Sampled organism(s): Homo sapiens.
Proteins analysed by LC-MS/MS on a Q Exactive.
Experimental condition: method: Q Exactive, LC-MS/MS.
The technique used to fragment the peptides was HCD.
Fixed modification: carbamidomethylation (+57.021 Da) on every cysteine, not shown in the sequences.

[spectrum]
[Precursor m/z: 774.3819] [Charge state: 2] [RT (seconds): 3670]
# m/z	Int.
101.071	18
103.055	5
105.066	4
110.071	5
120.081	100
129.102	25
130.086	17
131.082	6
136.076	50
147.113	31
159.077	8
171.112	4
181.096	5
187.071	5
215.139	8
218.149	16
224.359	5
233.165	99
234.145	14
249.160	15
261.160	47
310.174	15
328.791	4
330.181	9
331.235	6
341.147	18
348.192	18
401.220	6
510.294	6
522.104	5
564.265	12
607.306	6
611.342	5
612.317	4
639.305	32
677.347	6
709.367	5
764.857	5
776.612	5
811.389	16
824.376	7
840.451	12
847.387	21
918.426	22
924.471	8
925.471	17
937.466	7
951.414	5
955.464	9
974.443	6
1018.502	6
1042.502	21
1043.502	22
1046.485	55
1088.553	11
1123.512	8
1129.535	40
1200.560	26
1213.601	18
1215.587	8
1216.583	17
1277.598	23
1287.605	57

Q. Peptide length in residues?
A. 14 amino acid residues.

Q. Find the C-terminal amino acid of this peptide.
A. It is lysine (K).

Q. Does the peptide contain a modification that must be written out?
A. No, there is none to report.

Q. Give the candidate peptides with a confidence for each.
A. FLSASSDTQTSLYK (confidence 99%)

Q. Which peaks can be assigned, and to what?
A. Imm-F 120.081, a2 233.165, y12 1287.605, Imm-Y 136.076, b2 261.160, y10 1129.535, y1 147.113, y11 1200.560, y1-H2O 129.102, y9 M+1 1043.502, y9 1042.502, Imm-Q 101.071, b3 348.192, y1-NH3 130.086, y2 310.174, y7 840.451, b3-H2O 330.181, y8 955.464, int SA 159.077, y8-H2O 937.466, y4 510.294, int SA-CO 131.082, b4-H2O 401.220, y5 611.342

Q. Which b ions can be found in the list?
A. b2 and b3.

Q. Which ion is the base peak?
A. What appears at m/z 120.081 is Imm-F, namely the immonium ion of phenylalanine.

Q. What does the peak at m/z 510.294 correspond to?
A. m/z 510.294 = y4; the last 4 residues (SLYK), charge 1+.

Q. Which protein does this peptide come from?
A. Hydroxymethylglutaryl-CoA synthase, mitochondrial (HMGCS2, P54868), residues 320 to 333.